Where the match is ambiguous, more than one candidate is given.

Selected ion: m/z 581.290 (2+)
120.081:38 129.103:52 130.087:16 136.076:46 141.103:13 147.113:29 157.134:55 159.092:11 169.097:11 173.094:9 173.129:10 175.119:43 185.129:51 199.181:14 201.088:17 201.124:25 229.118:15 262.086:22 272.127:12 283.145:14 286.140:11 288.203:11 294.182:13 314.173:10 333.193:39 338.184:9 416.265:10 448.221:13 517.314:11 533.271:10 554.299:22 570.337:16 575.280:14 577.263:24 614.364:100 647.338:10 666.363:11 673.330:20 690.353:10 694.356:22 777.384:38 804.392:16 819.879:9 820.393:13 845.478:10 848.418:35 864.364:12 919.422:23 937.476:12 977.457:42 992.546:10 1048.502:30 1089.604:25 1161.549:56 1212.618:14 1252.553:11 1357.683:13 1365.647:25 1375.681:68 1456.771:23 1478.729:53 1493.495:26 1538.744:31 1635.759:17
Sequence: LAEASIEDWK - 99%
Mods: none | Backbone bonds with an ion: 9 of 9 | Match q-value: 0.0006 | From protein: Uncharacterized protein (SMACR_05462, A0A8S8ZMA1) | Residues: 197-206 | Protein's organism: Sordaria macrospora | Stretches of unproven order: none
Peak annotations: y1-H2O 129.103, y1-NH3 130.087, y1 147.113, a2 157.134, imm(W) 159.092, b2 185.129, int AEA 272.127, b3 314.173, y2 333.193, y3 448.221, y4 577.263, y5-NH3 673.330, y5 690.353, y6 777.384, y7 848.418, y8 977.457, y9 1048.502

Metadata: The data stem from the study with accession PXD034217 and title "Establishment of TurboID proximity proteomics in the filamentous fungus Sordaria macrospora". The analysed material came from Sordaria macrospora. The protease used was trypsin. The measurements were made on Q Exactive HF. Peaks come from MaxQuant's processed lists, in which most multiply charged fragments are given as 1+.